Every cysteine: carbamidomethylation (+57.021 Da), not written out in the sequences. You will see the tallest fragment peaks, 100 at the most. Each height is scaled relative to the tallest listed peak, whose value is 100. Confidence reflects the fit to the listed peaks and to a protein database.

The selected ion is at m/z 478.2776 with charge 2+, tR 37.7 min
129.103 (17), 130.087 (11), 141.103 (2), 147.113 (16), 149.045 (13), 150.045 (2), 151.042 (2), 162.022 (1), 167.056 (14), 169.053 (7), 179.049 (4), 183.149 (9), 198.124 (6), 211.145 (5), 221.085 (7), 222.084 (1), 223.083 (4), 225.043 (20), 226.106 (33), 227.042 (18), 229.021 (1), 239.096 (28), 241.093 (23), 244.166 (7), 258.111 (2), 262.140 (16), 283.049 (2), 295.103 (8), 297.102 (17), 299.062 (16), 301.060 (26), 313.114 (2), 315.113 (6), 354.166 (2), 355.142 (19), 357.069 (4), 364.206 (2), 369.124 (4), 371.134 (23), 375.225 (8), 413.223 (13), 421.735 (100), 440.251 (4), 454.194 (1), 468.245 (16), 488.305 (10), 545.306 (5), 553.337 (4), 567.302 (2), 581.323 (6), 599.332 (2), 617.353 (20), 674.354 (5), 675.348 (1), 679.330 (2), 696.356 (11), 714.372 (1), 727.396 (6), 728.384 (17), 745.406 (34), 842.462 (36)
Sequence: IPQELLDK (99%)
Modifications: none | Elemental formula: C43H74N10O14 | Calculated monoisotopic mass: 954.5386 Da | Precursor mass error: +2.1 ppm | Intensity explained: 52% | Bond coverage: 7 of 7 | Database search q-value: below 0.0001 | Protein's organism: Brucella abortus | Measured neutral mass: 954.541 Da | Residues the ladder does not order: none
Fragment matches:
147.113 → y1 +K
262.140 → y2 +D
375.225 → y3 +L
488.305 → y4 +L
617.353 → y5 +E
745.406 → y6 +Q
842.462 → y7 +P
421.735 → y7^2+
211.145 → b2 +IP
468.245 → b4 +QE
581.323 → b5 +L
129.103 → y1-H2O
130.087 → y1-NH3
599.332 → y5-H2O
727.396 → y6-H2O
728.384 → y6-NH3
364.206 → y6-H2O^2+
413.223 → y7-NH3^2+
183.149 → a2
440.251 → a4
553.337 → a5
696.356 → int PQELLD

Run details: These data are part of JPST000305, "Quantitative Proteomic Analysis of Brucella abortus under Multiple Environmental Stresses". Taxon: Brucella abortus. Sample details: strain: 104-M; material: cells. enzyme=trypsin. Instrument | Q Exactive.